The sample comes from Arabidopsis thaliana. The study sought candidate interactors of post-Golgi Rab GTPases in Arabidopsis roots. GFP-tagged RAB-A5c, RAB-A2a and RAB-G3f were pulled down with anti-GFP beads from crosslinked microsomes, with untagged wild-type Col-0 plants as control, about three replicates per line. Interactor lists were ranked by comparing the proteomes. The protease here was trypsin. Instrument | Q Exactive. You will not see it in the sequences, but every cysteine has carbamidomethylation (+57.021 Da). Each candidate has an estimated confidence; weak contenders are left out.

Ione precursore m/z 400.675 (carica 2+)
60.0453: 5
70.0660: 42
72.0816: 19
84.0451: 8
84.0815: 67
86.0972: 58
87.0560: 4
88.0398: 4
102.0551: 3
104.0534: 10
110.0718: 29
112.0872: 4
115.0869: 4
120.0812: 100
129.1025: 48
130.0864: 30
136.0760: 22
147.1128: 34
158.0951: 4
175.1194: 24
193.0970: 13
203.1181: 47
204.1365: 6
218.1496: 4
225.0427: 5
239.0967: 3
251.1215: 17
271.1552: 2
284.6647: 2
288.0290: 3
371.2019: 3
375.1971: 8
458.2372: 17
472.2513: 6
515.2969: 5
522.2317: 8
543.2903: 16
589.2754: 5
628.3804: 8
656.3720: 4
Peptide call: FMM[+15.9949]GNGK - highly likely
Modifications: oxidation on M3
Elemental formula: C33H53N9O10S2
Theoretical neutral mass: 799.3357 Da
Backbone bonds with an ion: 4 of 6
Protein match: Guanosine nucleotide diphosphate dissociation inhibitor 2 (GDI2, O24653)
Position in protein: 79-85
Matched peaks:
60.0453: 5 "?"
70.0660: 42 "?"
72.0816: 19 "?"
84.0451: 8 "?"
84.0815: 67 "imm(K-NH3)"
86.0972: 58 "?"
87.0560: 4 "imm(N)"
88.0398: 4 "?"
102.0551: 3 "?"
104.0534: 10 "imm(M)"
110.0718: 29 "?"
112.0872: 4 "?"
115.0869: 4 "?"
120.0812: 100 "imm(F)"
129.1025: 48 "y1-H2O+"
130.0864: 30 "y1-NH3+"
136.0760: 22 "?"
147.1128: 34 "y1+"
158.0951: 4 "?"
175.1194: 24 "?"
193.0970: 13 "?"
203.1181: 47 "?"
204.1365: 6 "y2+"
218.1496: 4 "?"
225.0427: 5 "?"
239.0967: 3 "?"
251.1215: 17 "a2+"
271.1552: 2 "?"
284.6647: 2 "?"
288.0290: 3 "?"
371.2019: 3 "?"
375.1971: 8 "y4+"
458.2372: 17 "y5-CH4SO+"
472.2513: 6 "?"
515.2969: 5 "?"
522.2317: 8 "y5+"
543.2903: 16 "?"
589.2754: 5 "y6-CH4SO+"
628.3804: 8 "?"
656.3720: 4 "?"